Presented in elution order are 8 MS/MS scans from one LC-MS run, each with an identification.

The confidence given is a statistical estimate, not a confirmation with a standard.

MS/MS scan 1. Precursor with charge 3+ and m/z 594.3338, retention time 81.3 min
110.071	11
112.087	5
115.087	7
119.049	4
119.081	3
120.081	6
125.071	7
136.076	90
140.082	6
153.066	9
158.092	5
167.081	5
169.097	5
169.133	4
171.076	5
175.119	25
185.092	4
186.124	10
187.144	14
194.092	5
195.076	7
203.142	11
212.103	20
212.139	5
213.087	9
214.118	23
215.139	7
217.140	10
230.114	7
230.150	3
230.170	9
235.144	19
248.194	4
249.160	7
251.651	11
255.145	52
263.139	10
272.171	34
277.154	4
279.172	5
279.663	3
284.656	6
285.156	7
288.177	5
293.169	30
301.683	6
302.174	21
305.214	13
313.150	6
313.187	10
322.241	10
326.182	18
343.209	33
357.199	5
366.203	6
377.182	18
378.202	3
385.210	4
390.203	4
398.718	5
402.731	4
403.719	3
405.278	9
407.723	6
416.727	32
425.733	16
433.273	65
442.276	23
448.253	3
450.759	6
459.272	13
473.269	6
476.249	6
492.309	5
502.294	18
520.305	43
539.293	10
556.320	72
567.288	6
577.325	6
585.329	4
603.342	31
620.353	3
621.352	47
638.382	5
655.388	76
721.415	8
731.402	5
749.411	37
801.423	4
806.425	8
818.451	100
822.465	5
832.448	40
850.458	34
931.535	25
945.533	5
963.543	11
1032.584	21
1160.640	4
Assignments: 175.119 y1 +R, 272.171 y2 +P, 343.209 y3 +A, 442.276 y4 +V, 556.320 y5 +N, 655.388 y6 +V, 818.451 y7 +Y, 931.535 y8 +L, 1032.584 y9 +T, 1160.640 y10 +Q, 433.273 b1 +[TMTpro]-Q, 520.305 b2 +S, 621.352 b3 +T, 749.411 b4 +Q, 850.458 b5 +T, 963.543 b6 +L, 158.092 y1-NH3, 255.145 y2-NH3, 326.182 y3-NH3, 539.293 y5-NH3, 801.423 y7-NH3, 502.294 b2-H2O, 603.342 b3-H2O, 731.402 b4-H2O, 832.448 b5-H2O, 945.533 b6-H2O, 405.278 a1, 492.309 a2, 721.415 a4, 822.465 a5, 169.097 int AP, 186.124 int VN-CO, 187.144 int TL-CO, 212.103 int TQ-H2O, 214.118 int VN, 215.139 int TL, 230.114 int TQ, 235.144 int YV-CO, 249.160 int LY-CO, 263.139 int YV, 277.154 int LY, 285.156 int NVA, 313.187 int VNV, 377.182 int YVN, 378.202 int TLY, 476.249 int YVNV, 112.087 immonium R-NH3, 136.076 immonium Y, 305.214 cleaved tag
Peptide: [TMTpro]-QSTQTLYVNVAPR
Probability: 0.99
Could also be: none close
Molecular formula: C72[13C]7H130N20[15N]2O24; From protein: Vascular cell adhesion protein 1 (VCAM1, P19320); Observed mass: 1779.980 Da

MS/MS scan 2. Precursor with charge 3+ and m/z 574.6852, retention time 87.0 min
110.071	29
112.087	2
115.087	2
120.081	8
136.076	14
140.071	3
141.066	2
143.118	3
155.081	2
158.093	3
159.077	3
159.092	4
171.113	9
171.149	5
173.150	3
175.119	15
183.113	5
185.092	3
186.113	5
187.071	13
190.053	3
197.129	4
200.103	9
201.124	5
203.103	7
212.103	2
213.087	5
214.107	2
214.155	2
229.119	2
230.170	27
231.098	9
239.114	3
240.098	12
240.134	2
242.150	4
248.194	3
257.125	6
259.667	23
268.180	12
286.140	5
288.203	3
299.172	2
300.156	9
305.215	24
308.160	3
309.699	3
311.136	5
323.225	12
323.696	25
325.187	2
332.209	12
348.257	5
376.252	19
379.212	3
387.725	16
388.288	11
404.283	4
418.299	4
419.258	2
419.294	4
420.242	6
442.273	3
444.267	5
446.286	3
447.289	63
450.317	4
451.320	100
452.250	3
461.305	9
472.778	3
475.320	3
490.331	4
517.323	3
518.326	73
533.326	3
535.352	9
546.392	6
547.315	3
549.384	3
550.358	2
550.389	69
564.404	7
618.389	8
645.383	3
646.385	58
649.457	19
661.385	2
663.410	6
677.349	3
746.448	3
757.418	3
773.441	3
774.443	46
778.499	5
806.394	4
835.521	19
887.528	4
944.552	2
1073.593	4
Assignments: 451.320 y1 +K[TMTpro], 550.389 y2 +V, 649.457 y3 +V, 778.499 y4 +E, 835.521 y5 +G, 376.252 b1 +[TMTpro]-A, 447.289 b2 +A, 518.326 b3 +A, 646.385 b4 +Q, 774.443 b5 +Q, 887.528 b6 +L, 944.552 b7 +G, 1073.593 b8 +E, 757.418 b5-NH3, 348.257 a1, 419.294 a2, 490.331 a3, 618.389 a4, 746.448 a5, 143.118 int LG-CO, 159.077 int GE-CO, 171.113 int LG, 187.071 int GE, 200.103 int AQ, 201.124 int EV-CO, 214.155 int QL-CO, 229.119 int EV, 242.150 int QL, 257.125 int QQ, 286.140 int GEV, 299.172 int QLG, 300.156 int LGE, 305.215 cleaved tag
Peptide: [TMTpro]-AAAQQLGEVVK[TMTpro]
Probability: 0.99
Could also be: none close
Molecular formula: C64[13C]14H134N16[15N]4O22; From protein: TATA-binding protein-associated factor 172 (BTAF1, O14981); Observed mass: 1721.034 Da

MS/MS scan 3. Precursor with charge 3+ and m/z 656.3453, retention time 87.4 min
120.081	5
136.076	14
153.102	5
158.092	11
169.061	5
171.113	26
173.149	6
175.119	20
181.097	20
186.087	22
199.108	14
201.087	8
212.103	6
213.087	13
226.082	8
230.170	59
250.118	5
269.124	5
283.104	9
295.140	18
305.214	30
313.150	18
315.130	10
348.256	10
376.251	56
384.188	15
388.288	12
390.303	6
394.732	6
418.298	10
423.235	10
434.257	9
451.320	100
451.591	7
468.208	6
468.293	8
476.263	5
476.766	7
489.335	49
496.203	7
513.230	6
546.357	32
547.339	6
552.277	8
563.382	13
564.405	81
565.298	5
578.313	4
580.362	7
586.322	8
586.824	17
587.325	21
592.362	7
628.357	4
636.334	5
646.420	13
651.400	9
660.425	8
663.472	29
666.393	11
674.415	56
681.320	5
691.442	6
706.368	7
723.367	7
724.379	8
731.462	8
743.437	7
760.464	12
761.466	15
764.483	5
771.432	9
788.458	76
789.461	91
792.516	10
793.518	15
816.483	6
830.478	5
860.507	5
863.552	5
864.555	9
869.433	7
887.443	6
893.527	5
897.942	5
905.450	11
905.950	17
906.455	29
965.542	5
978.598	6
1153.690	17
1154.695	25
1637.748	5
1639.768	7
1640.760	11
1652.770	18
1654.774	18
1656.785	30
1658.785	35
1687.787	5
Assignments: 175.119 y1 +R, 423.235 y3 +FT, 552.277 y4 +E, 681.320 y5 +E, 434.257 b1 +[TMTpro]-E, 565.298 b2 +M, 636.334 b3 +A, 723.367 b4 +S, 158.092 y1-NH3, 120.081 immonium F, 305.214 cleaved tag
Peptide: [TMTpro]-EMASMK[TMTpro]EEFTR
Probability: 0.90
Could also be: none close
Molecular formula: C72[13C]14H141N17[15N]4O26S2; From protein: Myosin-7 (MYH7, P12883); Observed mass: 1966.014 Da
Likely interfering peptide: [TMTpro]-SSILQHERPPPLPTTPTPVPR, 4+, precursor 656.88. Ions: 468.293 y4, 592.362 b3, 666.393 y6, 965.542 y9

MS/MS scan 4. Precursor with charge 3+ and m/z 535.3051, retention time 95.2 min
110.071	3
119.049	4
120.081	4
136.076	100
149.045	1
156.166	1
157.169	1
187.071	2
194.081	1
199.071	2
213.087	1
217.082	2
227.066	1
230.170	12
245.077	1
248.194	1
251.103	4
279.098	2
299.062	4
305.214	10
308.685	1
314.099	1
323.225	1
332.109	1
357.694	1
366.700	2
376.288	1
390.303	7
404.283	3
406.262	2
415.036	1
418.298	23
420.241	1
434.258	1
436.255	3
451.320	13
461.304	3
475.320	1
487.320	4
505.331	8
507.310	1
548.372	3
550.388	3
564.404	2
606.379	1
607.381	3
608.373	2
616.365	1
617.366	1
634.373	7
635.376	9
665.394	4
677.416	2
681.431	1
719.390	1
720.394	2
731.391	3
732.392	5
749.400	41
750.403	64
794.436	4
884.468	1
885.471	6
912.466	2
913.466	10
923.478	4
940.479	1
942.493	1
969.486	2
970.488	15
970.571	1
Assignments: 451.320 y1 +K[TMTpro], 550.388 y2 +V, 681.431 y3 +M, 404.283 b1 +[TMTpro]-V, 461.304 b2 +G, 608.373 b3 +F, 665.394 b4 +G, 794.436 b5 +E, 923.478 b6 +E, 376.288 a1, 120.081 immonium F, 305.214 cleaved tag
Peptide: [TMTpro]-VGFGEEMVK[TMTpro]
Probability: 0.90
Could also be: none close
Molecular formula: C60[13C]14H120N12[15N]4O20S; From protein: Receptor-type tyrosine-protein phosphatase delta (PTPRD, P23468); Observed mass: 1602.893 Da

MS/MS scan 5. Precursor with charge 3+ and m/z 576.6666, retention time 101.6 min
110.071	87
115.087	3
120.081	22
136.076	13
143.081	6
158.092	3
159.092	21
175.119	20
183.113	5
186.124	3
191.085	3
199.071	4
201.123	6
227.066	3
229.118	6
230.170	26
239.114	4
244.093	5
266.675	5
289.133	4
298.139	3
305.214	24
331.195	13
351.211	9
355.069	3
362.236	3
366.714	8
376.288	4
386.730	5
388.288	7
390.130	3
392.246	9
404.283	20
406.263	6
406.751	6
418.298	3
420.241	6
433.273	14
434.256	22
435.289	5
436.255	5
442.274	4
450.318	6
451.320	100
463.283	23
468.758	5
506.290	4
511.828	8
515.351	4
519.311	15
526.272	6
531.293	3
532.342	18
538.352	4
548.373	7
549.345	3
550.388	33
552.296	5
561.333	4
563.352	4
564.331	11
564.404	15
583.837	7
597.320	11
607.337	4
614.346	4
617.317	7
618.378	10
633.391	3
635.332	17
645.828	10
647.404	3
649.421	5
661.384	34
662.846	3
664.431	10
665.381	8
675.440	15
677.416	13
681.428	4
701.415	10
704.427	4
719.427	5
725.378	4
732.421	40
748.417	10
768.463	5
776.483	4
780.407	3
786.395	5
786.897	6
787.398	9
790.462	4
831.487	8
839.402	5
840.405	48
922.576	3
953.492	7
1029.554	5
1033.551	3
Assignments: 451.320 y1 +K[TMTpro], 550.388 y2 +V, 681.428 y3 +M, 768.463 y4 +S, 404.283 b1 +[TMTpro]-V, 532.342 b2 +Q, 661.384 b3 +E, 732.421 b4 +A, 831.487 b5 +V, 1029.554 b7-H2O, 376.288 a1, 633.391 a3, 704.427 a4, 305.214 cleaved tag
Peptide: [TMTpro]-VQEAVESMVK[TMTpro]
Probability: 0.99
Could also be: none close
Molecular formula: C63[13C]14H132N14[15N]4O23S; From protein: Protein FAM136A (FAM136A, Q96C01); Observed mass: 1726.978 Da
Likely interfering peptide: [TMTpro]-EYQDLLNVK[TMTpro], 3+, precursor 577.34. Ions: 597.320 b2, 664.431 y3, 725.378 b3, 840.405 b4, 953.492 b5

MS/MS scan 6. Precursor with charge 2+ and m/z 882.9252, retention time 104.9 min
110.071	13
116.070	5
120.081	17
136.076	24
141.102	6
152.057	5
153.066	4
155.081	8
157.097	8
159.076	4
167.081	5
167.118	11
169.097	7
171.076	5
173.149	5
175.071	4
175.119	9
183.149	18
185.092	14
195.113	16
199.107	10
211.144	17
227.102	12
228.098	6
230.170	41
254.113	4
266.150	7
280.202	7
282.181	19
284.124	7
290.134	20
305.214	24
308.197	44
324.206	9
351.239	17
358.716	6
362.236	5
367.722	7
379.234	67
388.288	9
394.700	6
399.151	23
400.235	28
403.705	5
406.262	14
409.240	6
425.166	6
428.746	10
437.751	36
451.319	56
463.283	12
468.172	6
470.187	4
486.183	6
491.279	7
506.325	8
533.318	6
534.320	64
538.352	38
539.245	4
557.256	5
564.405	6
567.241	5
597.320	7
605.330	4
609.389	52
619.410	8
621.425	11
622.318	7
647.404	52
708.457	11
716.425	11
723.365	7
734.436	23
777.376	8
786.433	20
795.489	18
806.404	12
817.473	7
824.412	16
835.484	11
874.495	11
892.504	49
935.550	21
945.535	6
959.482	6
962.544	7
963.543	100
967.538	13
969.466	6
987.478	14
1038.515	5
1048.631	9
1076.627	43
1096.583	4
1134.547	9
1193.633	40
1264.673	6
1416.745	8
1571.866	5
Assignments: 290.134 y3 +PSS, 362.236 b1 +[TMTpro]-G, 491.279 b2 +E, 622.318 b3 +M, 723.365 b4 +T, 824.412 b5 +T, 987.478 b6 +Y, 1134.547 b7 +F, 175.071 y2-H2O, 806.404 b5-H2O, 969.466 b6-H2O, 463.283 a2, 959.482 a6, 120.081 immonium F, 136.076 immonium Y, 305.214 cleaved tag
Peptide: [TMTpro]-GEMTTYFLNGGPSS
Probability: 0.90
Could also be: none close
Molecular formula: C71[13C]7H118N16[15N]2O26S; From protein: Adenylate cyclase type 6 (ADCY6, O43306); Observed mass: 1763.836 Da
Likely interfering peptide: [TMTpro]-TGALSTGALPPLAPEGDSVASK[TMTpro], 3+, precursor 883.16. Ions: 451.319 y1, 534.320 b3, 538.352 y2, 609.389 y3, 647.404 b4, 708.457 y4, 734.436 b5, 795.489 y5, 835.484 b6, 892.504 b7, 963.543 b8, 967.538 y7, 1076.627 b9, 1096.583 y8, 1193.633 y9, 1264.673 y10, 1571.866 y13

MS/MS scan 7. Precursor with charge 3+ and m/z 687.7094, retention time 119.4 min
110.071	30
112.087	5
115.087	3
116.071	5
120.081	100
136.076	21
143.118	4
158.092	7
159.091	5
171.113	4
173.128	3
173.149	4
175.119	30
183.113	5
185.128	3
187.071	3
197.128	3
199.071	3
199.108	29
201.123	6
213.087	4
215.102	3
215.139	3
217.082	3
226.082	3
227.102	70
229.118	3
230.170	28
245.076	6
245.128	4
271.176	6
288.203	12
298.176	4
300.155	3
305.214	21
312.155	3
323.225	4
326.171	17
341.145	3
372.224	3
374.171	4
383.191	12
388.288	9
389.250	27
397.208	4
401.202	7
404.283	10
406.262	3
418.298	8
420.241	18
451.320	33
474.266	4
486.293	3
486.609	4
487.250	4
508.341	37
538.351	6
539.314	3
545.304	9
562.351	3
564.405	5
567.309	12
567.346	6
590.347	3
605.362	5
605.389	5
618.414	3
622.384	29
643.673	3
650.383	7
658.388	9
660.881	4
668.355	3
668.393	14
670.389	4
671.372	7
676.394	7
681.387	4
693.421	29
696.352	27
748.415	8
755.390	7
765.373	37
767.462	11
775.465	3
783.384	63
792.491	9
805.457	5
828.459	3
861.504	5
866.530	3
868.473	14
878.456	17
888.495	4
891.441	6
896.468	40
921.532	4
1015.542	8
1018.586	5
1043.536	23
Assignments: 451.320 y1 +K[TMTpro], 508.341 y2 +G, 622.384 y3 +N, 693.421 y4 +A, 792.491 y5 +V, 921.532 y6 +E, 1018.586 y7 +P, 420.241 b1 +[TMTpro]-D, 567.309 b2 +F, 696.352 b3 +E, 783.384 b4 +S, 896.468 b5 +L, 1043.536 b6 +F, 605.362 y3-NH3, 676.394 y4-NH3, 775.465 y5-NH3, 765.373 b4-H2O, 878.456 b5-H2O, 539.314 a2, 668.355 a3, 755.390 a4, 868.473 a5, 1015.542 a6, 143.118 int VA-CO, 171.113 int VA, 173.128 int SL-CO, 183.113 int SL-H2O, 199.071 int ES-H2O, 199.108 int PE-CO, 201.123 int SL, 217.082 int ES, 227.102 int PE, 229.118 int EV, 245.128 int FP, 300.155 int EVA, 326.171 int PEV, 374.171 int FPE, 397.208 int PEVA, 120.081 immonium F, 305.214 cleaved tag
Peptide: [TMTpro]-DFESLFPEVANGK[TMTpro]
Probability: 0.99
Could also be: none close
Molecular formula: C82[13C]14H147N17[15N]4O28; From protein: Cobalamin trafficking protein CblD (MMADHC, Q9H3L0); Observed mass: 2060.106 Da

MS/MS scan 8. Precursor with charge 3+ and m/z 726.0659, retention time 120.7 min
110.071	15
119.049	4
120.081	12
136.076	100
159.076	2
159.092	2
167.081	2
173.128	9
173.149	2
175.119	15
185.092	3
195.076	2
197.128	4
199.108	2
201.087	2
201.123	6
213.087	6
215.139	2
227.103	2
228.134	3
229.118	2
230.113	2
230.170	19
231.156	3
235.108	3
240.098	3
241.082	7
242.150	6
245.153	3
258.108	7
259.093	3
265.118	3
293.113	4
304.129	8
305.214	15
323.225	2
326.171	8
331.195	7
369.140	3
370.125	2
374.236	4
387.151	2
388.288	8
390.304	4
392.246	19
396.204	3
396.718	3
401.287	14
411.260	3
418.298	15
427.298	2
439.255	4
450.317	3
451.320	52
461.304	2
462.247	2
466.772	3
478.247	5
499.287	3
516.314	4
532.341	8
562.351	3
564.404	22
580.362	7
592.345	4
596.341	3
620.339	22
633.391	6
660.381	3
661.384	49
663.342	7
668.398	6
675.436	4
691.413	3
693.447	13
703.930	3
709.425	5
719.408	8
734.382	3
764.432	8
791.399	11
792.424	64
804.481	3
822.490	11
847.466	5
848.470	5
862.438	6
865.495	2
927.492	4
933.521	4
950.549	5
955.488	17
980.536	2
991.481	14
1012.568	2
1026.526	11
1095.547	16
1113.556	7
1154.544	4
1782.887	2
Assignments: 451.320 y1 +K[TMTpro], 564.404 y2 +L, 693.447 y3 +E, 822.490 y4 +E, 950.549 y5 +Q, 418.298 b1 +[TMTpro]-I, 532.341 b2 +N, 661.384 b3 +E, 792.424 b4 +M, 955.488 b5 +Y, 1026.526 b6 +A, 1113.556 b7 +S, 675.436 y3-H2O, 804.481 y4-H2O, 933.521 y5-NH3, 466.772 y5-H2O 2+, 1095.547 b7-H2O, 390.304 a1, 633.391 a3, 764.432 a4, 927.492 a5, 159.076 int AS, 173.128 int SL-CO, 201.123 int SL, 230.113 int QE-CO, 235.108 int YA, 240.098 int QE-H2O, 241.082 int EE-H2O, 242.150 int LQ, 258.108 int QE, 259.093 int EE, 369.140 int QEE-H2O, 387.151 int QEE, 136.076 immonium Y, 305.214 cleaved tag
Peptide: [TMTpro]-INEMYASLQEELK[TMTpro]
Probability: 0.99
Could also be: none close
Molecular formula: C84[13C]14H160N18[15N]4O30S; From protein: BRCA1-A complex subunit Abraxas 1 (ABRAXAS1, Q6UWZ7); Observed mass: 2175.176 Da

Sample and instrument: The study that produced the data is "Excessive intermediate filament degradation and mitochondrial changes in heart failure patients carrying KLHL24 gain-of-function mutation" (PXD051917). Sample species: Homo sapiens. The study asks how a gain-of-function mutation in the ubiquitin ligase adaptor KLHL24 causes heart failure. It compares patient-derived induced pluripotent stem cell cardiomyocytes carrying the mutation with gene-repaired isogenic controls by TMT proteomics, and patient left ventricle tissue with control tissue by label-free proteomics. Proteolytic enzyme: trypsin. Acquisition details: instrument Orbitrap Exploris 480, fragmentation HCD.